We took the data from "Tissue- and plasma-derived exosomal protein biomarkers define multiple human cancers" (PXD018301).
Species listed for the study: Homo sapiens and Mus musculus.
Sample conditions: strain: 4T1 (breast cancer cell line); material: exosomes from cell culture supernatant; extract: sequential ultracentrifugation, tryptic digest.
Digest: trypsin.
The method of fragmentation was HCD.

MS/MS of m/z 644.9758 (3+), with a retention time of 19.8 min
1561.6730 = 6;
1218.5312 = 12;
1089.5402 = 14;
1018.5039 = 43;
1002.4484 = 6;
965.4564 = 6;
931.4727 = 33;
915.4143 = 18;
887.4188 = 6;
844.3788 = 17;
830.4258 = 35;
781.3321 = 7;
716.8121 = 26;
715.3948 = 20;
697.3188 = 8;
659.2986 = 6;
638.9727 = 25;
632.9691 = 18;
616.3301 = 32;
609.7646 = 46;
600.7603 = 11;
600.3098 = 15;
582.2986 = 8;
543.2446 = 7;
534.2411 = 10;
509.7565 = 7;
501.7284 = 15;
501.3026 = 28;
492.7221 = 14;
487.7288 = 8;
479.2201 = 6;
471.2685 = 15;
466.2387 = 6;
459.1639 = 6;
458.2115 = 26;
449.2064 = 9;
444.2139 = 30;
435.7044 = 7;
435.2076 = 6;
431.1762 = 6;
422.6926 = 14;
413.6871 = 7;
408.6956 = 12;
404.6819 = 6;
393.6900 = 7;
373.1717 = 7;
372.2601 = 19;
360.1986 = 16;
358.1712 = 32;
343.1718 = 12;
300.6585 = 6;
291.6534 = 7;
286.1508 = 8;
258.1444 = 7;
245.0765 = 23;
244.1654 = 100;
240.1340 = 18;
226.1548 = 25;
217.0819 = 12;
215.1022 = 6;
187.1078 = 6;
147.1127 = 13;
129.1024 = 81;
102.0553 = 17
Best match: REGKEDEASTDVDEKPK, 99%
PTMs: none; Chemical formula: C78H129N23O34; Precursor error: -0.9 ppm; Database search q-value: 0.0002; From protein: Monocarboxylate transporter 1 (Slc16a1, P53986); Protein positions: 453-469
Marked peaks: y1 147.11; y2 244.17; y3 372.26; y4 501.30; y5 616.33; y6 715.39; y7 830.43; y8 931.47; y8^2 466.24; y9 1018.50; y9^2 509.76; y10 1089.54; b2 286.15; b3 343.17; b4 471.27; b5 600.31; b5^2 300.66; b6^2 358.17; b7 844.38; b7^2 422.69; b8 915.41; b8^2 458.21; b9 1002.45; b9^2 501.73; b11 1218.53; b11^2 609.76; b12^2 659.30; b13^2 716.81; b14 1561.67; b14^2 781.33; y1-H2O 129.10; y2-H2O 226.15; b5-H2O 582.30; b5-H2O^2 291.65; b6-H2O 697.32; b7-H2O^2 413.69; b8-H2O^2 449.21; b9-H2O^2 492.72; b10-H2O^2 543.24; b11-H2O^2 600.76; a8 887.42; parent-H2O^3 638.97; int(DV-CO) 187.11; int(DV) 215.10; int(TD) 217.08; int(KE-H2O) 240.13; int(ED) 245.08; int(KE) 258.14; int(KED) 373.17; int(TDVD) 431.18; E immonium 102.06